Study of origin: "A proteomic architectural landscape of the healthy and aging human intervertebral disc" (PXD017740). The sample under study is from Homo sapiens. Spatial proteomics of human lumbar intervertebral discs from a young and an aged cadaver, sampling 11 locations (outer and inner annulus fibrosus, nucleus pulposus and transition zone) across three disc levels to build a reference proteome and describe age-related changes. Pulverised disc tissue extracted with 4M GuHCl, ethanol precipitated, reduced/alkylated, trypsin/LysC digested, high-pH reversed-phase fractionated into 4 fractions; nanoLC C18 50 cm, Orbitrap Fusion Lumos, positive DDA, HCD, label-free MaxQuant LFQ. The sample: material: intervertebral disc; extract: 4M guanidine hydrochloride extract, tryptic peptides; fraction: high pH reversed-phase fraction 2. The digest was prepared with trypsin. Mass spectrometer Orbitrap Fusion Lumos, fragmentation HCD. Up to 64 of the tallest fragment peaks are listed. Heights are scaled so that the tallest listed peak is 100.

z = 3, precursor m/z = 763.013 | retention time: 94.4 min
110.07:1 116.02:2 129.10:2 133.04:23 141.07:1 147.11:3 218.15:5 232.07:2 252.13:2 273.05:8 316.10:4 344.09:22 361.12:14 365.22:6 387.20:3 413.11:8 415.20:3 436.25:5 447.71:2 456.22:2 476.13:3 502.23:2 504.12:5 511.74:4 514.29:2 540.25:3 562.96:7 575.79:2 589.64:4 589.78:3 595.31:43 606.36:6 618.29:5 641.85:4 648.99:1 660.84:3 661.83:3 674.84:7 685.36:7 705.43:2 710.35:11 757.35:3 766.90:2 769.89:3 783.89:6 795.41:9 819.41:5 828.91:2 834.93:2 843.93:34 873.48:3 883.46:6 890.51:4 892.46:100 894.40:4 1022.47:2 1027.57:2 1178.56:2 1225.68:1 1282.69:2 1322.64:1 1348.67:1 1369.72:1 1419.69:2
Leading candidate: unassigned
Neutral mass: 2286.017 Da